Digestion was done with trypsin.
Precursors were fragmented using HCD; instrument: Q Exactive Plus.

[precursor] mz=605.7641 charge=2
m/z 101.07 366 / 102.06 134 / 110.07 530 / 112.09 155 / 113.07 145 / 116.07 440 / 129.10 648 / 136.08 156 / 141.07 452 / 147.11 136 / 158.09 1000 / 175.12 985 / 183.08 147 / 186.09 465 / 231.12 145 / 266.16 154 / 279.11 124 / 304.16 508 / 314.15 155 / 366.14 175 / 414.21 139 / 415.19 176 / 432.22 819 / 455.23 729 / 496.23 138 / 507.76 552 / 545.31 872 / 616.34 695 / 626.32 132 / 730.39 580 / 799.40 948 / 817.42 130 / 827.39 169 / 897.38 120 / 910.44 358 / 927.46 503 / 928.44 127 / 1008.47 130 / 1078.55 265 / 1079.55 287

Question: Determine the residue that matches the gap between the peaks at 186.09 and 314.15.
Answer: The two peaks differ by 128.06; this matches glutamine (Q), residue mass 128.06.

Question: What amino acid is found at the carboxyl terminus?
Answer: R (arginine).

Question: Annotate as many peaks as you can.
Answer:
* 158.09 = a2
* 175.12 = y1
* 799.40 = y7-98
* 545.31 = y4
* 432.22 = y3
* 616.34 = y5
* 730.39 = y6
* 304.16 = y2
* 927.46 = y8-98
* 186.09 = b2
* 101.07 = Q immonium
* 415.19 = y3-17
* 112.09 = R-17 immonium
* 314.15 = b3
* 414.21 = y3-18
* 102.06 = E immonium
* 897.38 = y7

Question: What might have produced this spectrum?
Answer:
1. NAQS(+79.97)NALQER (99%)